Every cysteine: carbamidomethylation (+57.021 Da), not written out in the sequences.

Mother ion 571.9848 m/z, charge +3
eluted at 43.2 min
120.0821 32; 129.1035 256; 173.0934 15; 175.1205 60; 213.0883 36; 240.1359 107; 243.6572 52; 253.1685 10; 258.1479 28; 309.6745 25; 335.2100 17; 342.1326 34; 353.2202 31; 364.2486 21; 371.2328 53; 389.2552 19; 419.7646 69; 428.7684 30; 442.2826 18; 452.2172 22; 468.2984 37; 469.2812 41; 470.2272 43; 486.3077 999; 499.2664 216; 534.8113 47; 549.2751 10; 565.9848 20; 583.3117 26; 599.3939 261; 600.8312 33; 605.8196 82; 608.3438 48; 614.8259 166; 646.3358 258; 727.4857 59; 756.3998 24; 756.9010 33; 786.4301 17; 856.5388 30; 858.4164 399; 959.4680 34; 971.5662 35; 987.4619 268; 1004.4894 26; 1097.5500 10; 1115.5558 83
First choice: LRNDFPDEKIPTLR, 99%
Modified residues: none
Theoretical neutral mass: 1712.9210 Da
Explained intensity: 89%
Cleavages seen: 9 of 13
Organism: Homo sapiens
Order taken from the database: L1-D4, T12-L13
Matched peaks: 486.3077 is y4, 858.4164 is b7, 987.4619 is b8, 599.3939 is y5, 646.3358 is b5, 499.2664 is b4, 614.8259 is b10(2+), 240.1359 is int(EK-H2O), 1115.5558 is b9, 605.8196 is b10-H2O(2+), 419.7646 is y7-H2O(2+), 175.1205 is y1, 727.4857 is y6, 371.2328 is int(EKI), 243.6572 is y4(2+), 608.3438 is y10(2+), 534.8113 is y9(2+), 470.2272 is int(PDEK), 469.2812 is y4-NH3, 468.2984 is y4-H2O, 213.0883 is int(PD), 971.5662 is y8, 959.4680 is a8, 342.1326 is int(PDE), 120.0821 is immonium F, 353.2202 is int(EKI-H2O), 428.7684 is y7(2+), 856.5388 is y7, 258.1479 is int(EK), 583.3117 is int(PDEKI), 364.2486 is y6(2+), 565.9848 is parent-H2O(3+), 389.2552 is y3, 549.2751 is b9-H2O(2+), 253.1685 is b2-NH3, 1097.5500 is b9-H2O

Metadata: Sample from Homo sapiens. Cleavage enzyme: trypsin. Fragmentation mode: HCD.